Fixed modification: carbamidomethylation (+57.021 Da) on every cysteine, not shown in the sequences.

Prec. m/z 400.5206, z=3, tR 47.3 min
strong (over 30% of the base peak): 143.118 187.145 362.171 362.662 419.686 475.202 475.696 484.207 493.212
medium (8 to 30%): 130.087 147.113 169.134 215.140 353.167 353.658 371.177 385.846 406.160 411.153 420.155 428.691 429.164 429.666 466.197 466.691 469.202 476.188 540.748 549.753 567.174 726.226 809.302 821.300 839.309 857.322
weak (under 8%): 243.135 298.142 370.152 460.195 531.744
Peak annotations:
147.113 → y1+
371.177 → y6++
428.691 → y7++
493.212 → y8++
549.753 → y9++
215.140 → b2+
130.087 → y1-NH3+
298.142 → y5-H2O++
362.171 → y6-H2O++
362.662 → y6-NH3++
419.686 → y7-H2O++
484.207 → y8-H2O++
540.748 → y9-H2O++
187.145 → a2+
243.135 → internal LE
Possible peptides:
1) TLEDQVSELK and a calcium ion in place of two protons (+37.947 Da), position not fixed by the fragments [90%]

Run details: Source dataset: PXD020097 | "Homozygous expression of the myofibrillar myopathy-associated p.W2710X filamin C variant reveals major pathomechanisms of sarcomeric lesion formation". Sample: Mus musculus. Conditions of this sample: material: soleus muscle fiber sarcoplasm, laser-microdissected; extract: tryptic digest. Proteins were digested with trypsin. The measurements were made on Q Exactive.